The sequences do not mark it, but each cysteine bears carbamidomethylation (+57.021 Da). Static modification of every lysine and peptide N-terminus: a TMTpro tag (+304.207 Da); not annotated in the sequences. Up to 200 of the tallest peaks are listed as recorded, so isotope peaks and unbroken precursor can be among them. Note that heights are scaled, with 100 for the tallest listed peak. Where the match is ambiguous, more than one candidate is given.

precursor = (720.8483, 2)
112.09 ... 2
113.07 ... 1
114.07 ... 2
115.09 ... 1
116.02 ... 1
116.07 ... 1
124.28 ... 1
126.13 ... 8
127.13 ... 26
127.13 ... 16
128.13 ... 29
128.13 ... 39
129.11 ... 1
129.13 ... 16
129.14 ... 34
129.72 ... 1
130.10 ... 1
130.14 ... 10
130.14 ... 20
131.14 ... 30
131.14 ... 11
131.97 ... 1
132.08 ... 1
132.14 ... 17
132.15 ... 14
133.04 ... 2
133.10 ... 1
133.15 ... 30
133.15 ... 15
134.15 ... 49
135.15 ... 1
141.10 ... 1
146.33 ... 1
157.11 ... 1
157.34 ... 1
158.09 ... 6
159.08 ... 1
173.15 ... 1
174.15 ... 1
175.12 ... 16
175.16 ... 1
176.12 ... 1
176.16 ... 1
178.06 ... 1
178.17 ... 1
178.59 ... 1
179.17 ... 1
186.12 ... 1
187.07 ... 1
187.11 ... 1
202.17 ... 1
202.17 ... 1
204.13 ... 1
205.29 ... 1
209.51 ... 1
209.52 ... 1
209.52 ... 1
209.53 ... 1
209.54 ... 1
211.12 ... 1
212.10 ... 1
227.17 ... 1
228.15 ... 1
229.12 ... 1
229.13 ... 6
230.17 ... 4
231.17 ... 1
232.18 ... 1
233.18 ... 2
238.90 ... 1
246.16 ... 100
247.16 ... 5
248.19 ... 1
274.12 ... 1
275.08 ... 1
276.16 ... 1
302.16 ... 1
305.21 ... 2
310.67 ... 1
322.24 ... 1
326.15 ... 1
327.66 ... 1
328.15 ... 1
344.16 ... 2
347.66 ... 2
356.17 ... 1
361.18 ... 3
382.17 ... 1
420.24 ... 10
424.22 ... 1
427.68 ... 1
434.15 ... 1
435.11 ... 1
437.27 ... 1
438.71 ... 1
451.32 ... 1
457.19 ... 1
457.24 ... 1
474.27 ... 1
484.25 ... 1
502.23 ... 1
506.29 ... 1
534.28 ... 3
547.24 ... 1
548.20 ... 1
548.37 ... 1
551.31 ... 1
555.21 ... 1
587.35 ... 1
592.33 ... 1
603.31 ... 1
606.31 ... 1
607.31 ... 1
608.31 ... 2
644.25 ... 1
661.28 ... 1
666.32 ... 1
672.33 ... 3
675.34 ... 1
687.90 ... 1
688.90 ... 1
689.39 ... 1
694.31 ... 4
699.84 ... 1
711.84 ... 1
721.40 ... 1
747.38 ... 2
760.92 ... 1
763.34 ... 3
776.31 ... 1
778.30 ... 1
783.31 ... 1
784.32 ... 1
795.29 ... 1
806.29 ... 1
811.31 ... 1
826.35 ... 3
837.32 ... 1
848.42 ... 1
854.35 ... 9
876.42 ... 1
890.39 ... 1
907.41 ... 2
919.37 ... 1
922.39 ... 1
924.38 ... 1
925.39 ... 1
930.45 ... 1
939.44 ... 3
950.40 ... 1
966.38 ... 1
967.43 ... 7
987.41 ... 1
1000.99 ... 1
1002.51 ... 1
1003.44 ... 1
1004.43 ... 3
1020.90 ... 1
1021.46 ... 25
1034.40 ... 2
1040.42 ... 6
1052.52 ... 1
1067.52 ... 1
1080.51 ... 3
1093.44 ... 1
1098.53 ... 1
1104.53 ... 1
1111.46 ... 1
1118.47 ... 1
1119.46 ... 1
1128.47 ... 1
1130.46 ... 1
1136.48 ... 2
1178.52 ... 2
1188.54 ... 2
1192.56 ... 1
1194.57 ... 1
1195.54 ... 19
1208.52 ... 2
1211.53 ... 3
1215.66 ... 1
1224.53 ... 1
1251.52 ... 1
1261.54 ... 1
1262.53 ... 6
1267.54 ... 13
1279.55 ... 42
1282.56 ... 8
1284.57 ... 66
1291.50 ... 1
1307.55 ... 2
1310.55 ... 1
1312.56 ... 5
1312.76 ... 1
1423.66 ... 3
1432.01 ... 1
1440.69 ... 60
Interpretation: DNCCILDAR
Probability correct: 99%
Molecular formula: C51[13C]7H98N16[15N]2O20S2
Calculated monoisotopic mass: 1439.6822 Da
Mass error: -0.1 ppm
Matched intensity: 74%
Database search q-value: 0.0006
Protein: Fibrinogen gamma chain (FGG, A0A9F3QUW8)
Position in protein: 27-35
Organism: Python bivittatus
Measured neutral mass: 1439.682 Da
Stretches of unproven order: none
Interpreted peaks: 175.12 y1; 246.16 y2; 361.18 y3; 474.27 y4; 587.35 y5; 747.38 y6; 907.41 y7; 1021.46 y8; 420.24 b1; 534.28 b2; 694.31 b3; 854.35 b4; 967.43 b5; 1080.51 b6; 1195.54 b7; 157.11 y1-18; 158.09 y1-17; 228.15 y2-18; 229.13 y2-17; 344.16 y3-17; 457.24 y4-17; 890.39 y7-17; 1003.44 y8-18; 1004.43 y8-17; 837.32 b4-17; 950.40 b5-17; 1178.52 b7-17; 506.29 a2; 666.32 a3; 826.35 a4; 939.44 a5; 1052.52 a6; 711.84 prec-18^2; 1440.69 prec; 159.08 internal DA-28; 187.07 internal DA; 227.17 internal IL; 229.12 internal LD; 274.12 internal CI; 275.08 internal NC; 434.15 internal CCI; 435.11 internal NCC; 502.23 internal CILD; 547.24 internal CCIL; 548.20 internal NCCI; 112.09 imm. R-17; 129.11 imm. R; 133.04 imm. C(cam); 305.21 tag ion; 126.13 tag reporter; 127.13 tag reporter; 127.13 tag reporter; 128.13 tag reporter; 128.13 tag reporter; 129.13 tag reporter; 129.14 tag reporter; 130.14 tag reporter; 130.14 tag reporter; 131.14 tag reporter; 131.14 tag reporter; 132.14 tag reporter; 132.15 tag reporter; 133.15 tag reporter; 133.15 tag reporter; 134.15 tag reporter; 135.15 tag reporter; 176.12 y1+i; 247.16 y2+i

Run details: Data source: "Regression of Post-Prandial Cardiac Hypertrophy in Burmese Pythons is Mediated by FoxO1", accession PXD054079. Sample origin: Python bivittatus. Sample details: material: heart ventricle tissue; mixed: pooled feeding timepoints (TMT multiplex). Digestion: trypsin. The experiment used Q Exactive HF-X as its mass spectrometer. Multiply charged fragments may be listed at their singly charged m/z, since the data were charge-deconvoluted.